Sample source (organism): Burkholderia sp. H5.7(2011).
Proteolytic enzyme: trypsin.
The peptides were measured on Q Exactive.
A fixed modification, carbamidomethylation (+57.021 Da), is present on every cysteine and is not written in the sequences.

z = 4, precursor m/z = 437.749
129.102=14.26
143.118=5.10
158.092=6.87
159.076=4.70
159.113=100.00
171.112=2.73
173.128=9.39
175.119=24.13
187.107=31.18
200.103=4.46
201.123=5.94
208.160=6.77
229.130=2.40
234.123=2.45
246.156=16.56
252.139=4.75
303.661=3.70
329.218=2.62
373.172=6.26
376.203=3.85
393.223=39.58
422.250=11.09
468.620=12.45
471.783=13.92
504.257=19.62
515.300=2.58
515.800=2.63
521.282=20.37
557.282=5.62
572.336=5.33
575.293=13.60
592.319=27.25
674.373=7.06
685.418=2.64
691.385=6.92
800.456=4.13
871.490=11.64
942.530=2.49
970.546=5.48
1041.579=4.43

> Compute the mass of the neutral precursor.
1746.967 Da, where the mass equals 4 times (m/z − 1.00728).

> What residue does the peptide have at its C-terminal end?
That is arginine (R).

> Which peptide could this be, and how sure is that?
#1 SVADIKKSEVVAQFAR - very high

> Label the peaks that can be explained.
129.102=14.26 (unknown)
143.118=5.10 (int. VA-CO)
158.092=6.87 (y1-NH3)
159.076=4.70 (unknown)
159.113=100.00 (a2)
171.112=2.73 (int. VA)
173.128=9.39 (unknown)
175.119=24.13 (y1)
187.107=31.18 (b2)
200.103=4.46 (int. AQ)
201.123=5.94 (unknown)
208.160=6.77 (unknown)
229.130=2.40 (y2-NH3)
234.123=2.45 (unknown)
246.156=16.56 (y2)
252.139=4.75 (unknown)
303.661=3.70 (unknown)
329.218=2.62 (unknown)
373.172=6.26 (b4)
376.203=3.85 (unknown)
393.223=39.58 (y3)
422.250=11.09 (unknown)
468.620=12.45 (unknown)
471.783=13.92 (unknown)
504.257=19.62 (y4-NH3)
515.300=2.58 (unknown)
515.800=2.63 (unknown)
521.282=20.37 (y4)
557.282=5.62 (unknown)
572.336=5.33 (unknown)
575.293=13.60 (y5-NH3)
592.319=27.25 (y5)
674.373=7.06 (unknown)
685.418=2.64 (unknown)
691.385=6.92 (y6)
800.456=4.13 (unknown)
871.490=11.64 (unknown)
942.530=2.49 (unknown)
970.546=5.48 (unknown)
1041.579=4.43 (unknown)

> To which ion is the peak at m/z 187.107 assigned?
For m/z 187.107, the assignment is b2: the first 2 residues (SV), charge 1+.

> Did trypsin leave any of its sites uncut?
Yes, 2; the enzyme did not cut after K6 and K7.

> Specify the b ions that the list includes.
b2 and b4.

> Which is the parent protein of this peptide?
Small ribosomal subunit protein uS15 (rpsO, A0A095G4H4, Burkholderia cepacia), residues 2 to 17.